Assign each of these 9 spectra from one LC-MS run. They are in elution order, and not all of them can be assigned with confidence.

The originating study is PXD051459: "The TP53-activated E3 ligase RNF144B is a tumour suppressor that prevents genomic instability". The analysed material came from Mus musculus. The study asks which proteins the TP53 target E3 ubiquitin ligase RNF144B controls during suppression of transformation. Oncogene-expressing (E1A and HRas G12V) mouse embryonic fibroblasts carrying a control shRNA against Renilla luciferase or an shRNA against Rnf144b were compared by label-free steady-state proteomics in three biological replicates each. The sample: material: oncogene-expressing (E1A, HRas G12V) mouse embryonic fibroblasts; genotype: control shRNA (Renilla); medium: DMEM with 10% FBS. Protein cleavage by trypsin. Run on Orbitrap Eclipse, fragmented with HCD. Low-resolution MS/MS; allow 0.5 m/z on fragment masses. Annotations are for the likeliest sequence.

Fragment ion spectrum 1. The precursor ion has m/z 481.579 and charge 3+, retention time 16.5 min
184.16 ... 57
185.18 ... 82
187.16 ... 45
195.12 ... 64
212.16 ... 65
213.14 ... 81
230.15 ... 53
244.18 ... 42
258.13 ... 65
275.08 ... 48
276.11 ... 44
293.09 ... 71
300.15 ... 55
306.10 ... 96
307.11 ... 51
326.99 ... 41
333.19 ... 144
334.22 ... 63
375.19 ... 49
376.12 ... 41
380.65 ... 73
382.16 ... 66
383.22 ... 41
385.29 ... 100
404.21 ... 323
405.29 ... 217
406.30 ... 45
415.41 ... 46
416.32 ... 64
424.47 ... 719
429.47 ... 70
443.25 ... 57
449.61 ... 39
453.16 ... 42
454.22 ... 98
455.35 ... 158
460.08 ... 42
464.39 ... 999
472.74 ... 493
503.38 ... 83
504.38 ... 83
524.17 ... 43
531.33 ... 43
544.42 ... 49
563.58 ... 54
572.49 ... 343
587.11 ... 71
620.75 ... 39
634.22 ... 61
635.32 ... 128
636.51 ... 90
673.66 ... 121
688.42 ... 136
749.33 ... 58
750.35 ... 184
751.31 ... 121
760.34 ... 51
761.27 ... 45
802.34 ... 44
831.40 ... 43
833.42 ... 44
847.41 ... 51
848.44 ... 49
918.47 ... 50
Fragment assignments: y4+ at 544.42 | y7+ at 831.40 | y8+ at 918.47 | y11++ at 572.49 | b2+ at 185.18 | b3+ at 300.15 | b5+ at 454.22 | y13++ or y5+ at 673.66
Best candidate: PSDPGASSAEQLRK
Estimated probability: 90%
Molecular formula: C59H99N19O23

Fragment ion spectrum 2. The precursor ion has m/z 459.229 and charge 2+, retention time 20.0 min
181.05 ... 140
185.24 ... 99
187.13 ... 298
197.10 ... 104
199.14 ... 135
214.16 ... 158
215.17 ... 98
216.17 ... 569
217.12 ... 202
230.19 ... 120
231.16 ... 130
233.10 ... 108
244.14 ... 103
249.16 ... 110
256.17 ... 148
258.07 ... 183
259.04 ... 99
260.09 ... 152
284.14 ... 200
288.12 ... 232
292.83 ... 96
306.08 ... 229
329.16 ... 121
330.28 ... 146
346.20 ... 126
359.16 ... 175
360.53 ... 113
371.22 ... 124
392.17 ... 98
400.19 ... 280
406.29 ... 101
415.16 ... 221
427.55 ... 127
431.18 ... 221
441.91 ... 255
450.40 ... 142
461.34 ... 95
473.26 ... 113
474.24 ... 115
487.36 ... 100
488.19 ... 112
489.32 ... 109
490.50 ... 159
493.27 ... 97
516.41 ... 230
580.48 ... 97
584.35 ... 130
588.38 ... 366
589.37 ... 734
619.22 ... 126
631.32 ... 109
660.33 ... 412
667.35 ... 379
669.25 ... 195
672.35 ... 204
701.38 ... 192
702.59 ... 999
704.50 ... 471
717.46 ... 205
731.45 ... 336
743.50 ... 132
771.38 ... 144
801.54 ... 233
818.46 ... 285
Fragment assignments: y2+ at 288.12 | y4+ at 473.26 | y5+ at 588.38 | y8+ at 801.54 | b2+ at 187.13 | b3+ at 258.07 | b4+ at 329.16 | a3+ at 230.19
Best candidate: DAAADANLR as its M+1 isotope
Estimated probability: 65%
Not ruled out: none of these [35%]

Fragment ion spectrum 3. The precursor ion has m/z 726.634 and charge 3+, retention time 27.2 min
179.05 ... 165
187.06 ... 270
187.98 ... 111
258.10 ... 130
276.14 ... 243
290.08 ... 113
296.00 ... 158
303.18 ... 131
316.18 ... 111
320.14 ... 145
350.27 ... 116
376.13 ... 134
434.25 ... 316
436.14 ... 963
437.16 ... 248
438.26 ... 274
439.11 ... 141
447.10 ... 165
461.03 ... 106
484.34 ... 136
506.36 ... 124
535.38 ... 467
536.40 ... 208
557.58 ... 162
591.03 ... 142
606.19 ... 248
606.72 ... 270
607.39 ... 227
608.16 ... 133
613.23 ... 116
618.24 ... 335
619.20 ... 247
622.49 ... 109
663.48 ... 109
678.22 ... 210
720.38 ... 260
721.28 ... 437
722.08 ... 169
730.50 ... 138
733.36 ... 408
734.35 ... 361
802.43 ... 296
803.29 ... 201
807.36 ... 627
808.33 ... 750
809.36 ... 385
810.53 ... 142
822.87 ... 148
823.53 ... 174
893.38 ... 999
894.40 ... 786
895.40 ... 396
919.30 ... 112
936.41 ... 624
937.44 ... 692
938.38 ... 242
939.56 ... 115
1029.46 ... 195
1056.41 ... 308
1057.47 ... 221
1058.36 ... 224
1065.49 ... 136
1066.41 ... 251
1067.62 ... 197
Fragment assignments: y2+ at 276.14 | y3+ at 436.14 | y4+ at 535.38 | y5+ at 606.19 | y6+ at 720.38 | y7+ at 807.36 | y8+ at 936.41 | y9+ at 1065.49 | b2+ at 320.14 | b3+ at 434.25 | b5+ at 618.24 | b6+ at 733.36 | b7+ at 893.38 | b7++ at 447.10 | b8+ at 1056.41 | b9++ at 557.58 | b2-NH3+ at 303.18 | y3+ isotope at 437.16 | y4+ isotope at 536.40 | b8+ isotope at 1057.47
Best candidate: YRNPSN(deam)C(cam)YGEESNAVC(cam)EK
Estimated probability: 80%
Not ruled out: YRN(deam)PSNC(cam)YGEESNAVC(cam)EK [10%]
Positional isomers that this scan does not fully resolve.

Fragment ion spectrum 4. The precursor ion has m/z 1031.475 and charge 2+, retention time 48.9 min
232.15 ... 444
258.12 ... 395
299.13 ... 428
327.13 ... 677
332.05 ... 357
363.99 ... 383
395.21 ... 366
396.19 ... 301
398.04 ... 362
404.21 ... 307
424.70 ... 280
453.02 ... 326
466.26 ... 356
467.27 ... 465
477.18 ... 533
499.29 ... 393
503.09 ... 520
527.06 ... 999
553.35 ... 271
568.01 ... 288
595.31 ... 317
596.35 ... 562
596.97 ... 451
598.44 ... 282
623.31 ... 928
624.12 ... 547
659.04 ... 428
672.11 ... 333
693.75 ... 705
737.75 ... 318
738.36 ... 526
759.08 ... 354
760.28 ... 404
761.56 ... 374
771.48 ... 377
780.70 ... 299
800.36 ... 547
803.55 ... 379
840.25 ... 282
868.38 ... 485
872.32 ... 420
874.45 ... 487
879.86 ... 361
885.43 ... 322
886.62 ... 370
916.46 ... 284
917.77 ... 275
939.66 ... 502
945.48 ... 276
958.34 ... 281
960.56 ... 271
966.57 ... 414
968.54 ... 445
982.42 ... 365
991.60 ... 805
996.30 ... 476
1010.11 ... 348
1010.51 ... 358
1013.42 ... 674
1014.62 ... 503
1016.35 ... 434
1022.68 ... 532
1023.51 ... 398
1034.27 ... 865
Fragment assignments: y5+ at 623.31 | y6+ at 738.36 | y9+ at 996.30 | b2+ at 327.13 | b3+ at 398.04 | b4+ at 527.06 | b6+ at 800.36 | b8+ at 968.54 | b17++ at 958.34 | a2+ at 299.13
Best candidate: YYAELC(cam)APPGNSDPEHLK as its M+1 isotope
Estimated probability: 99%
Molecular formula: C91H133N23O30S

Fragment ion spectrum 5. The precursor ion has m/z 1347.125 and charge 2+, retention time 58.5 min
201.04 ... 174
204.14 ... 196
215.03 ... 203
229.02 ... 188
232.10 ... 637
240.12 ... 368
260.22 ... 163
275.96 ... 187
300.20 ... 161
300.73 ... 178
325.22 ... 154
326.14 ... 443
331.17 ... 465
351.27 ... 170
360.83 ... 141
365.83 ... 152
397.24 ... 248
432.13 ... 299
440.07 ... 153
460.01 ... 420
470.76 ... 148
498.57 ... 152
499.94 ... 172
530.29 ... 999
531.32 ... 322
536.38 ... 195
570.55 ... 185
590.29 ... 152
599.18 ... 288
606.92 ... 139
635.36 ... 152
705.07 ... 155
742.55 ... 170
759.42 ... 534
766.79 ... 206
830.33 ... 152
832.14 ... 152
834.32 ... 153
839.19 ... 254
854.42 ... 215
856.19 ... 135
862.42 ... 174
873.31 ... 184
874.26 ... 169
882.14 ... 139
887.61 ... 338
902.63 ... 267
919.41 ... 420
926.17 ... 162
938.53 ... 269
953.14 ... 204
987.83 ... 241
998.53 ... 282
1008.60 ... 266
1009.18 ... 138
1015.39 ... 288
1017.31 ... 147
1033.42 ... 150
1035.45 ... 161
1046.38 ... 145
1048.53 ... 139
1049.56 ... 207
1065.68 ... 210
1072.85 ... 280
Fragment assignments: y2+ at 260.22 | y5+ at 530.29 | y8+ at 759.42 | y9+ at 830.33 | y10+ at 887.61 | y11+ at 1015.39 | y18++ at 919.41 | b2+ at 232.10 | b3+ at 331.17 | b4+ at 460.01 | b9+ at 856.19 | y11-NH3+ at 998.53 | b11-H2O+ at 1048.53 | b11-NH3+ at 1049.56 | a2+ at 204.14 | a4+ at 432.13
Best candidate: AC(cam)VEAPGGNPIC(cam)SLHDQGAGGN(deam)GNVLK
Estimated probability: 95%
Molecular formula: C110H177N35O40S2

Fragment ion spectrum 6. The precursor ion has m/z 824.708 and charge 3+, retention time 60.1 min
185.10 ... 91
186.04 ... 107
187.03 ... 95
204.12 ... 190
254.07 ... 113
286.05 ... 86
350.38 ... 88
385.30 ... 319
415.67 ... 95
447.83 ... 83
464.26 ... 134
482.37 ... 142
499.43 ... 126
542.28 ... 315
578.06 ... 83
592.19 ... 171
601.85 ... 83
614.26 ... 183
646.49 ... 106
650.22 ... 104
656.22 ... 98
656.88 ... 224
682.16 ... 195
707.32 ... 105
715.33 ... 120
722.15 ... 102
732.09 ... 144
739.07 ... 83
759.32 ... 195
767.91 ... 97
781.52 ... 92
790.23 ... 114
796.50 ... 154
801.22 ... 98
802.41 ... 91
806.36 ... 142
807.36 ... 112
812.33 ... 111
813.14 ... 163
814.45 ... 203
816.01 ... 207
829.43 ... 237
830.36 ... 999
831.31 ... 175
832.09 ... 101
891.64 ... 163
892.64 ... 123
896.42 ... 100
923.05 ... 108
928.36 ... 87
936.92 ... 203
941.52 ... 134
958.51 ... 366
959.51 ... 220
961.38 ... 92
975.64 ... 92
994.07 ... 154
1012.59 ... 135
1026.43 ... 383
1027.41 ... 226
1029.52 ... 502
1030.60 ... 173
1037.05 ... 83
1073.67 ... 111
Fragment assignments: y3+ at 385.30 | y4+ at 499.43 | y5+ at 614.26 | y6+ at 715.33 | y7+ at 829.43 | y8+ at 958.51 | y9+ at 1029.52 | b6+ at 759.32 | b7+ at 830.36 | b8++ at 464.26 | b9+ at 1026.43 | b10++ at 542.28 | b12++ at 656.22 | b7+ isotope at 831.31 | y8+ isotope at 959.51 | b9+ isotope at 1027.41 | y9+ isotope at 1030.60
Best candidate: RNEDDEAPVGVEMAENTDNPLR as its M+1 isotope
Estimated probability: 99%
Molecular formula: C99H159N31O41S

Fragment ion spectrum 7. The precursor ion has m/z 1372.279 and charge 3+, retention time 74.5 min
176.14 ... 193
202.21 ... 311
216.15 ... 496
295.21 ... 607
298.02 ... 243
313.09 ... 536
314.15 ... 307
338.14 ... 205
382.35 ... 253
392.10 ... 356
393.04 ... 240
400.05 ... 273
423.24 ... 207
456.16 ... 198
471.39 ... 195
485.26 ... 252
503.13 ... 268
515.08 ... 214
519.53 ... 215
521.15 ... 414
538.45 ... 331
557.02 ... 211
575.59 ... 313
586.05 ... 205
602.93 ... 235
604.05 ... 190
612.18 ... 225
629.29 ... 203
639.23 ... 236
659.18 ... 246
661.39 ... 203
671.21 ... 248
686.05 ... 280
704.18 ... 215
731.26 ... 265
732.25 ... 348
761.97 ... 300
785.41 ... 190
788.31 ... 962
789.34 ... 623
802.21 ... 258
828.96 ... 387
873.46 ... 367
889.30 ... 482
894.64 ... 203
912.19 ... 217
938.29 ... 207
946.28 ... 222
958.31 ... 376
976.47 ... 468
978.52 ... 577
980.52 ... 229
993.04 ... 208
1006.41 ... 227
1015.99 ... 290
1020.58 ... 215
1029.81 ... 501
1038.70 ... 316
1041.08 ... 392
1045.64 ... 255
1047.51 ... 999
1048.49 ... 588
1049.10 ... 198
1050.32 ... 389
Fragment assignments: y3+ at 392.10 | y4+ at 521.15 | y6+ at 731.26 | y7+ at 788.31 | y8+ at 889.30 | y9+ at 976.47 | y10+ at 1047.51 | b5+ at 485.26 | b7+ at 659.18 | y4-H2O+ at 503.13 | y7+ isotope at 789.34 | y10+ isotope at 1048.49
Best candidate: ATPSQSSSINDISSMSTEHTLASDTDSSLDASTGPLEGC(cam)R as its M+2 isotope
Estimated probability: 90%
Molecular formula: C163H266N48O72S2

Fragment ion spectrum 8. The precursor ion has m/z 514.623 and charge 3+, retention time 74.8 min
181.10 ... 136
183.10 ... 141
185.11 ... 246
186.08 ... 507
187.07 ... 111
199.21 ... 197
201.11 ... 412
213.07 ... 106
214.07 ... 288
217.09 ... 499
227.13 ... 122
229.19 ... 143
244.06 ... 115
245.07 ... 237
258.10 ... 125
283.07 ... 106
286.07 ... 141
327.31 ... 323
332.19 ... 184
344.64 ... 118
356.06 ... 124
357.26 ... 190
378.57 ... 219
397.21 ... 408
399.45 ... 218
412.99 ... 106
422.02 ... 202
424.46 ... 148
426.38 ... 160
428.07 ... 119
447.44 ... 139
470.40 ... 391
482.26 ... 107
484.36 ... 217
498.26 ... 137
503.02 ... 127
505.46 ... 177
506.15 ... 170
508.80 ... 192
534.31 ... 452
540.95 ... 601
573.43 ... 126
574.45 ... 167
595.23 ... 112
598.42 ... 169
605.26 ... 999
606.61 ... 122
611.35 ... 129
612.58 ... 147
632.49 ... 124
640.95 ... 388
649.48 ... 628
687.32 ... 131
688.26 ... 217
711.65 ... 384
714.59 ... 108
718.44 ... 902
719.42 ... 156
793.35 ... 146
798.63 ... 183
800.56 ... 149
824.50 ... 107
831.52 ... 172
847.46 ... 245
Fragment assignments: y3+ at 332.19 | y4+ at 447.44 | y5+ at 534.31 | y6+ at 605.26 | y7+ at 718.44 | y8+ at 831.52 | y14++ at 714.59 | b2+ at 214.07 | b3+ at 327.31 | b4+ at 426.38 | b6+ at 598.42 | b7+ at 711.65 | b8+ at 824.50 | b8++ at 412.99 | a2+ at 186.08 | parent-H2O+++ at 508.80 | y7+ isotope at 719.42
Best candidate: NVIVN(deam)GLILASDGQK
Estimated probability: 98%
Molecular formula: C67H116N18O23

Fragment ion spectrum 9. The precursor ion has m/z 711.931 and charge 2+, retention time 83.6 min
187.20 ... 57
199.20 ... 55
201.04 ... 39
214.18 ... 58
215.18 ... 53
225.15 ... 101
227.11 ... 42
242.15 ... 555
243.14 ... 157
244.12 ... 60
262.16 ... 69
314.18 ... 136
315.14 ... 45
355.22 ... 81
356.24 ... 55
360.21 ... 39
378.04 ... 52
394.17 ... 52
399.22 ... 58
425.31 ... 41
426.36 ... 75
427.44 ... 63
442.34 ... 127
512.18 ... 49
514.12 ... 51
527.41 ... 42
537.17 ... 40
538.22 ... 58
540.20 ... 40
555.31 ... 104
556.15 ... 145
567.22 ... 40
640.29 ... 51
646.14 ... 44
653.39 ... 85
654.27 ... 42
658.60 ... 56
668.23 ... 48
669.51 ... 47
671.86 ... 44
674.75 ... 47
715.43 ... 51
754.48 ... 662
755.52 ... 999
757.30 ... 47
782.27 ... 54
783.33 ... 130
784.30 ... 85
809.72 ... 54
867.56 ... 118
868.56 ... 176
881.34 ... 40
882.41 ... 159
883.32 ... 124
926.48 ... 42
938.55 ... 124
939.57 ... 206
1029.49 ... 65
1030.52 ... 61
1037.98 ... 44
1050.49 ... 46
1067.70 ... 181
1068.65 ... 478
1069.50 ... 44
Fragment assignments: y5+ at 556.15 | y6+ at 669.51 | y10+ at 1068.65 | b2+ at 227.11 | b3+ at 355.22 | b5+ at 527.41 | b7+ at 754.48 | b8+ at 867.56 | b9+ at 938.55 | y5-H2O+ at 538.22 | a2+ at 199.20 | y10+ isotope at 1069.50
Best candidate: LIQTARALAVNPR
Estimated probability: 70%
Not ruled out: none of these [30%]